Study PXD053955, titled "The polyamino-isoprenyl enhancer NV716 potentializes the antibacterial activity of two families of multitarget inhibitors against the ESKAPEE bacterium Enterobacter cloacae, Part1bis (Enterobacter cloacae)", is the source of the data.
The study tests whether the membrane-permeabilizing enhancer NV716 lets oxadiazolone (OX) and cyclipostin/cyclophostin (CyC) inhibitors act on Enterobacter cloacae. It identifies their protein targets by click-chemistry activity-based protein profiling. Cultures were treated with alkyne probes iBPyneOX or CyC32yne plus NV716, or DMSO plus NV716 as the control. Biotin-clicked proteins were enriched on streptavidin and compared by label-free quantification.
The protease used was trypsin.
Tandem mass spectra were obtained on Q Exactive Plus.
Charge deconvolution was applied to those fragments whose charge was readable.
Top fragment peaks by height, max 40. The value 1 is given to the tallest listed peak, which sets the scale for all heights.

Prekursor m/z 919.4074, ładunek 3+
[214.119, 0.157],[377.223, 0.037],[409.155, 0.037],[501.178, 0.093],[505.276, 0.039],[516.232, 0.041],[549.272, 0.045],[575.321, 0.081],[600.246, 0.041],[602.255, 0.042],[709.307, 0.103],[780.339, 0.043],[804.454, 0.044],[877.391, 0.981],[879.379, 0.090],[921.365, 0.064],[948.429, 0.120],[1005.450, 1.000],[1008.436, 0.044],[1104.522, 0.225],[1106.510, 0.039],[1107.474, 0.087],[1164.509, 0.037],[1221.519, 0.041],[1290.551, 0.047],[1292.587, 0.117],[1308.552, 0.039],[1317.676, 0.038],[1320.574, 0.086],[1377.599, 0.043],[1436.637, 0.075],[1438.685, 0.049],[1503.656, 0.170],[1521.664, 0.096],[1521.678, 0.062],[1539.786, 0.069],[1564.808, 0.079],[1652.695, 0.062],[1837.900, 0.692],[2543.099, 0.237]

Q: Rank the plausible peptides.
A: NVGSFDNRDESVGSGMVGAPAC[+57.0215]GDVMK 99%

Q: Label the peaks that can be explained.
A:
mz,ion
214.119,b2
377.223,y3
501.178,int(PAC[+57.0215]GD)
549.272,y5
600.246,int(PAC[+57.0215]GDV)
602.255,b6-H2O
709.307,y6
780.339,y7
877.391,y8
948.429,y9
1005.450,b9
1104.522,y11
1221.519,b11
1292.587,y13
1320.574,b12
1377.599,b13
1436.637,y15
1503.656,b15-H2O
1521.664,b15
1652.695,b16
2543.099,y25

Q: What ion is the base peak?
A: It is b9 at m/z 1005.450: the first 9 residues (NVGSFDNRD), charge 1+.

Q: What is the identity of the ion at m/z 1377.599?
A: At m/z 1377.599 the ion is b13, which denotes the first 13 residues (NVGSFDNRDESVG), charge 1+.

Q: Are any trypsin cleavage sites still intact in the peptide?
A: The count is 1, after R8.

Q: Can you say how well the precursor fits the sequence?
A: Theoretical m/z 919.4073; mass error +0.1 ppm.